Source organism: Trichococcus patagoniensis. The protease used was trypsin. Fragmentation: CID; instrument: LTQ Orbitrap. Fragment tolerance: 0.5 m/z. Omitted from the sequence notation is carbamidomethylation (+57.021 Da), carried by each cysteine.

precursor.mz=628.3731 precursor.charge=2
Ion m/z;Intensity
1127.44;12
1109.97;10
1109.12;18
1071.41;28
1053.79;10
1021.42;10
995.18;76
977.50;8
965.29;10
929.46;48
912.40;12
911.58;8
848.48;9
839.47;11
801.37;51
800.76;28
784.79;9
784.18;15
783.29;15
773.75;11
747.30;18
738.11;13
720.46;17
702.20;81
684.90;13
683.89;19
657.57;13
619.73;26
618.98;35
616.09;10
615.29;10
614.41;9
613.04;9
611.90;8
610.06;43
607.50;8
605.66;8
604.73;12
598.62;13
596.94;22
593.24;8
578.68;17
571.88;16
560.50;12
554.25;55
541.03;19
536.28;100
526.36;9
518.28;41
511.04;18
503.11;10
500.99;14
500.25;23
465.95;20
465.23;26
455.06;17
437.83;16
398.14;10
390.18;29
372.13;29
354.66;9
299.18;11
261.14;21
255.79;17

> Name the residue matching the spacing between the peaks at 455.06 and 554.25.
The interval measures 99.19 and matches valine (V), residue mass 99.07.

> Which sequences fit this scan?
{"LAAAQVAIKENK": "99%"}

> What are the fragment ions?
y_2+ (261.14), a_4+ (299.18), y_3-H2O+ (372.13), y_3+ (390.18), b_5+ (455.06), y_8++ (465.23), y_4-H2O+ (500.25), y_4+ (518.28), y_10++ or b_6-H2O+ (536.28), b_6+ (554.25), y_11++ (571.88), precursor-H2O++ (618.98), y_6+ (702.20), b_8-H2O+ (720.46), y_7+ (801.37), b_9-H2O+ (848.48), y_8-NH3+ (912.40), y_8+ (929.46), b_10-H2O+ (977.50), y_10+ (1071.41)

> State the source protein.
Pyruvate, phosphate dikinase (C8U37_10580, A0A2T5IMY6), residues 864 to 875.

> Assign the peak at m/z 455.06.
The ion at m/z 455.06 is b_5+, corresponding to the first 5 residues (LAAAQ), charge 1+.